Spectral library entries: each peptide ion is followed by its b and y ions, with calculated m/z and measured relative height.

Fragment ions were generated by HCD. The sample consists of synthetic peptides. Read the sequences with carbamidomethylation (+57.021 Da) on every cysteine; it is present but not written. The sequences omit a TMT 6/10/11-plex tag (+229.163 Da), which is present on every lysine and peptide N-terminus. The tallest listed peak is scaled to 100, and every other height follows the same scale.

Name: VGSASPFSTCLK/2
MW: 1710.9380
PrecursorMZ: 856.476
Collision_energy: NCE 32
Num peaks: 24
329.239 59 b1
376.276 61 y1
386.260 21 b2
473.292 34 b3
489.360 25 y2
541.299 5 y7^2+
544.329 51 b4
584.815 3 y8^2+
631.361 90 b5
649.390 29 y3
692.361 3 y11^2+
750.438 23 y4
837.470 32 y5
875.482 19 b7
962.514 16 b8
984.539 13 y6
1063.562 16 b9
1081.591 100 y7
1168.623 41 y8
1223.593 17 b10
1239.661 20 y9
1326.693 16 y10
1336.677 17 b11
1383.714 66 y11

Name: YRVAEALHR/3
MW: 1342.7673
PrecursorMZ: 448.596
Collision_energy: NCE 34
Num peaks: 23
156.593 1 y2^2+
175.119 100 y1
248.653 3 y4^2+
275.171 23 b2^2+
312.178 13 y2
324.705 2 b3^2+
348.693 3 y6^2+
360.224 3 b4^2+
393.234 5 b1
398.227 4 y7^2+
424.745 18 b5^2+
425.262 19 y3
460.264 21 b6^2+
476.278 2 y8^2+
496.299 26 y4
516.806 42 b7^2+
585.335 39 b8^2+
625.342 15 y5
696.379 10 y6
795.447 6 y7
848.483 3 b5
919.520 9 b6
1032.604 14 b7

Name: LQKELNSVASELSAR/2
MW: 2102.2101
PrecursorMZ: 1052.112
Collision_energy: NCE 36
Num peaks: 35
175.119 40 y1
246.156 7 y2
333.188 9 y3
343.254 100 b1
446.272 34 y4
471.313 20 b2
575.315 7 y5
636.390 14 b7^2+
662.347 9 y6
685.924 14 b8^2+
721.443 16 b9^2+
733.384 15 y7
764.959 13 b10^2+
816.960 9 y13^2+
828.571 18 b3
829.480 29 b11^2+
832.452 8 y8
880.989 21 y14^2+
886.022 18 b12^2+
919.484 15 y9
957.613 28 b4
965.057 10 b14^2+
1033.527 20 y10
1070.697 12 b5
1146.611 31 y11
1184.740 16 b6
1271.772 9 b7
1275.654 17 y12
1370.841 10 b8
1441.878 8 b9
1528.910 4 b10
1632.912 9 y13
1760.970 6 y14
1771.037 3 b12
1929.106 7 b14

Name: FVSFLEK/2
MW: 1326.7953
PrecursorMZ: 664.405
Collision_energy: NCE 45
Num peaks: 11
376.276 68 y1
377.239 100 b1
476.307 44 b2
505.318 29 y2
563.339 51 b3
618.402 14 y3
710.407 24 b4
765.471 10 y4
823.492 7 b5
852.503 14 y5
951.571 8 y6

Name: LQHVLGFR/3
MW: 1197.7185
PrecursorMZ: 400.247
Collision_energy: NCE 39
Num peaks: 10
175.119 28 y1
304.690 5 b3^2+
322.187 3 y2
343.254 70 b1
379.209 19 y3
471.313 100 b2
492.293 44 y4
591.361 17 y5
608.372 13 b3
728.420 2 y6

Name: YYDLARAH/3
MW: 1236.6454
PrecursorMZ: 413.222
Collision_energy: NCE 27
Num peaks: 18
156.077 32 y1
227.114 7 y2
227.630 11 y4^2+
284.172 85 y5^2+
341.685 7 y6^2+
383.215 22 y3
393.234 44 b1
423.217 3 y7^2+
454.252 100 y4
506.277 37 b6^2+
541.795 23 b7^2+
556.297 33 b2
567.336 22 y5
671.324 93 b3
682.363 10 y6
784.408 6 b4
845.426 3 y7
855.445 1 b5

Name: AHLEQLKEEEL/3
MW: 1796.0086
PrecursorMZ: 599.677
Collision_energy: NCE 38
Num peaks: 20
132.102 7 y1
219.637 12 b2^2+
276.179 18 b3^2+
301.207 29 b1
340.700 48 b4^2+
404.729 62 b5^2+
438.266 100 b2
461.271 8 b6^2+
551.350 21 b3
639.900 20 b7^2+
680.393 28 b4
704.422 9 b8^2+
768.943 8 b9^2+
808.451 8 b5
833.464 4 b10^2+
876.488 17 y5
921.536 2 b6
989.572 9 y6
1117.630 5 y7
1246.673 2 y8

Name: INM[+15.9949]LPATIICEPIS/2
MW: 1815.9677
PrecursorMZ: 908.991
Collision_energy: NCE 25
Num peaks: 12
219.134 6 y2
316.187 100 y3
343.254 6 b1
445.229 10 y4
605.260 9 y5
717.417 22 b4
885.507 8 b6
986.554 10 b7
1099.638 24 b8
1212.722 21 b9
1372.753 6 b10
1501.796 20 b11

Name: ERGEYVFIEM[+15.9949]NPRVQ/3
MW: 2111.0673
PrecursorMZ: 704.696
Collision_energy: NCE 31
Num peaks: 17
147.076 42 y1
351.193 25 b4^2+
432.724 17 b5^2+
482.258 58 b6^2+
499.299 33 y4
555.793 100 b7^2+
612.335 67 b8^2+
613.342 33 y5
676.856 83 b9^2+
750.374 17 b10^2+
760.377 25 y6
807.395 25 b11^2+
889.420 33 y7
963.510 17 b6
1002.504 8 y8
1110.578 17 b7
1149.572 8 y9